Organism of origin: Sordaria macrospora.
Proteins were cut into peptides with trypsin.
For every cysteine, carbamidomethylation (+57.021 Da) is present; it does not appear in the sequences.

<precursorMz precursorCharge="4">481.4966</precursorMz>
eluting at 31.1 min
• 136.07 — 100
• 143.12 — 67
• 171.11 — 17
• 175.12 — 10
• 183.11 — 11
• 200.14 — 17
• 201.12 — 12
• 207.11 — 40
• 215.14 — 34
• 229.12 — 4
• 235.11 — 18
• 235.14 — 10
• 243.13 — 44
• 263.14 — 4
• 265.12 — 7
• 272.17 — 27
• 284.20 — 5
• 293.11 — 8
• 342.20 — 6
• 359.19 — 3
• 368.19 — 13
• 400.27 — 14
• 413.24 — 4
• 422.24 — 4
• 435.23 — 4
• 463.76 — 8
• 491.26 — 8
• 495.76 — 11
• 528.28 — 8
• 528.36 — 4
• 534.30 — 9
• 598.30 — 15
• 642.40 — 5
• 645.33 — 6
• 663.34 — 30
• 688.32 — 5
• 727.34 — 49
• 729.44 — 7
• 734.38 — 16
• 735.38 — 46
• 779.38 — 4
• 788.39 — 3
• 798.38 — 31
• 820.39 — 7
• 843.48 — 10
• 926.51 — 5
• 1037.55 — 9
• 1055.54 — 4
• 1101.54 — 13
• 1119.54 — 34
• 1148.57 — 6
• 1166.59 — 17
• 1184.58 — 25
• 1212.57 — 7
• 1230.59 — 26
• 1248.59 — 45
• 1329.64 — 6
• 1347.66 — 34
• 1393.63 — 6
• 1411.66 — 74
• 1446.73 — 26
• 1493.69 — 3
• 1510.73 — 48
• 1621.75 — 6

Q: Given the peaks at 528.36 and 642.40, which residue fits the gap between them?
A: Observed 114.04, residue mass 114.04, matched to asparagine (N).

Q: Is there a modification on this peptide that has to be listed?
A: Yes. The peptide carries the following: oxidation on M9.

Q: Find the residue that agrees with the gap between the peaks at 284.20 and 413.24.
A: The gap is 129.04, which matches glutamate (E), residue mass 129.04.

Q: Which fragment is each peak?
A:
m/z 175.12: y_1 +R
m/z 272.17: y_2 +P
m/z 400.27: y_3 +K
m/z 528.36: y_4 +K
m/z 642.40: y_5 +N
m/z 729.44: y_6 +S
m/z 843.48: y_7 +N
m/z 422.24: y_7 2+
m/z 495.76: y_8 2+ +M(+15.99)
m/z 1248.59: y_10 +EE
m/z 1411.66: y_11 +Y
m/z 1510.73: y_12 +V
m/z 820.39: y_13 2+ +E
m/z 171.11: b_2 +GL
m/z 284.20: b_3 +L
m/z 413.24: b_4 +E
m/z 463.76: y_8-CH4SO 2+
m/z 1101.54: y_9-H2O
m/z 1230.59: y_10-H2O
m/z 1347.66: y_11-CH4SO
m/z 1446.73: y_12-CH4SO
m/z 1493.69: y_12-NH3
m/z 1621.75: y_13-H2O
m/z 788.39: y_13-CH4SO 2+
m/z 143.12: a_2
m/z 342.20: int(LEV)

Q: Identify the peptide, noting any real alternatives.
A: GLLEVYEEM(+15.99)NSNKKPR - firm, 99%

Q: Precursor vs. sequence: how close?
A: Theory gives m/z 481.4965; the error is then +0.3 ppm.

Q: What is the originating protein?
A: BTB domain-containing protein (SMACR_07310, A0A8S8ZHR1), residues 264 to 279.